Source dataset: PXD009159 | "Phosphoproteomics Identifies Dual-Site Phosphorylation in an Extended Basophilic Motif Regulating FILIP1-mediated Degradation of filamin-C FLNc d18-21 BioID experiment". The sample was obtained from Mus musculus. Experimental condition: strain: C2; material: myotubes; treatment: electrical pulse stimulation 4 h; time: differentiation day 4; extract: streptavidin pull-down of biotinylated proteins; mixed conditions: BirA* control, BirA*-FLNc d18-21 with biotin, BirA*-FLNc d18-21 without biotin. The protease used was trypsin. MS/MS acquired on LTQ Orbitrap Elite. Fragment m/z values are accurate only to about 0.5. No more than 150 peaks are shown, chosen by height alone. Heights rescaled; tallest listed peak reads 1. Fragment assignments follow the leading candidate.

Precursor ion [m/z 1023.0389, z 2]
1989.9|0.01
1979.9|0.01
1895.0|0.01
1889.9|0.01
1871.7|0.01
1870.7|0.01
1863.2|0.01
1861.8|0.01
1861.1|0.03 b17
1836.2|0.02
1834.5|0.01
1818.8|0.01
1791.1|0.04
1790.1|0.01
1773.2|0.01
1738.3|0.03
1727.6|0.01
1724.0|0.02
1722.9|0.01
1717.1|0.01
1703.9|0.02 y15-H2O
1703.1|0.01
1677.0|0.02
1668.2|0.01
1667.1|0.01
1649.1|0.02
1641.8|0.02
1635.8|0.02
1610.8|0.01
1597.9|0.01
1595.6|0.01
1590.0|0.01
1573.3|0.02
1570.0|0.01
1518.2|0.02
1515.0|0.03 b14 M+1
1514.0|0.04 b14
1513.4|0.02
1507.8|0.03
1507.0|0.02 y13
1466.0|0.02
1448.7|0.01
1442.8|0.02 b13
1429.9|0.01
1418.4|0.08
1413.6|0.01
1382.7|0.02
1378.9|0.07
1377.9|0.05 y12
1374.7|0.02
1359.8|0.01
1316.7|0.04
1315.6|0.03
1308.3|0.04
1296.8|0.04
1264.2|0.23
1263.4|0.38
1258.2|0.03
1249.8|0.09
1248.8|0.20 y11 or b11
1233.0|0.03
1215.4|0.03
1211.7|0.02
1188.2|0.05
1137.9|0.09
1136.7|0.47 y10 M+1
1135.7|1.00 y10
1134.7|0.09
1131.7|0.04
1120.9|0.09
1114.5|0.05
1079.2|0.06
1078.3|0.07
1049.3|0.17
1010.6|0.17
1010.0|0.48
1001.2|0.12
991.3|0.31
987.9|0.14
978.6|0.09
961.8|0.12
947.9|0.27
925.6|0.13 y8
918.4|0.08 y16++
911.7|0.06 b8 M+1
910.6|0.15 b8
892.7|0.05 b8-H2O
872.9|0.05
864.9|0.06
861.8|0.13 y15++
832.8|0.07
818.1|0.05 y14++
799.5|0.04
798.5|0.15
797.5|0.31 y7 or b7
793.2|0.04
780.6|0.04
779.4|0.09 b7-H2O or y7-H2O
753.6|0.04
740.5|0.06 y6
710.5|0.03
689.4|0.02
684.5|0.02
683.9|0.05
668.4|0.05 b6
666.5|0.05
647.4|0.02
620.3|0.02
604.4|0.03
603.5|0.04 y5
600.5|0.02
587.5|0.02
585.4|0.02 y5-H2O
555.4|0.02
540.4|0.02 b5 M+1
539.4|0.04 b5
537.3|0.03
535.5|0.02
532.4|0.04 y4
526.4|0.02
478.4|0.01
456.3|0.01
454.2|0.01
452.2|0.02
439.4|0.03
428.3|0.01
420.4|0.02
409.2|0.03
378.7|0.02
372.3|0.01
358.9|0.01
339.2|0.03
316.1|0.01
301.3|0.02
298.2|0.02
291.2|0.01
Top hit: IPLSQEEIPLQGHAFEAR[+10.0083]
Assignment confidence: high
Also possible: -
Mods: a heavy SILAC label on R18
Elemental formula: C85[13C]6H143N21[15N]4O28
Theoretical neutral mass: 2044.0617 Da
Precursor error: +0.8 ppm
Cleavages seen: 11 of 17
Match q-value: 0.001